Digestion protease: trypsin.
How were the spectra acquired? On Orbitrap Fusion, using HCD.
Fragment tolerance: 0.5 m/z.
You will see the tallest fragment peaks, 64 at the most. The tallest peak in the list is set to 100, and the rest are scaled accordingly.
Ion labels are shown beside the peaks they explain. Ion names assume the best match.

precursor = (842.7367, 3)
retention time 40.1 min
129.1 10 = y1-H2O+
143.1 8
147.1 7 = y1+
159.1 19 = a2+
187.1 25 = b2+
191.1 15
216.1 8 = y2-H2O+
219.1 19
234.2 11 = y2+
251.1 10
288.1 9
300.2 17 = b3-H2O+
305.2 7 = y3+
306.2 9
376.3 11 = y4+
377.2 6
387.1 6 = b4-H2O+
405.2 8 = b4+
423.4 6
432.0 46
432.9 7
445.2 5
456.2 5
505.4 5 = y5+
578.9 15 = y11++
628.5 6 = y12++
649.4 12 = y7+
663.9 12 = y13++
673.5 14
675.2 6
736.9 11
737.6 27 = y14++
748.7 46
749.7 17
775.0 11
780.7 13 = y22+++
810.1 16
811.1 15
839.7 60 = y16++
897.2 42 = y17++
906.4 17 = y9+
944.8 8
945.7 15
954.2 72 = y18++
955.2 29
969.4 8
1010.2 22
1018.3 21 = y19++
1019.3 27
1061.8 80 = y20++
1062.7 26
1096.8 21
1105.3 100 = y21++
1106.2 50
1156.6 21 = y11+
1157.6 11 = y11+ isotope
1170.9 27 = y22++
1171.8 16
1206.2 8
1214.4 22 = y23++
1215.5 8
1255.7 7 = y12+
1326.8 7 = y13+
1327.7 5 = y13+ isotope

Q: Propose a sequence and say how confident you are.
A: VSMSSQNDGFFAVHLKEGSEAASK
ID confidence: 0.99
Other contenders: nothing close

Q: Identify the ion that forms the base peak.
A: m/z 1105.3 corresponds to y21++, i.e. the last 21 residues (SSQNDGFFAVHLKEGSEAASK), charge 2+.

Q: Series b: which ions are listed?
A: b2 and b4.

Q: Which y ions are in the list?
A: y1, y2, y3, y4, y5, y7, y9, y11, y12, y13, y14, y16, y17, y18, y19, y20, y21, y22 and y23.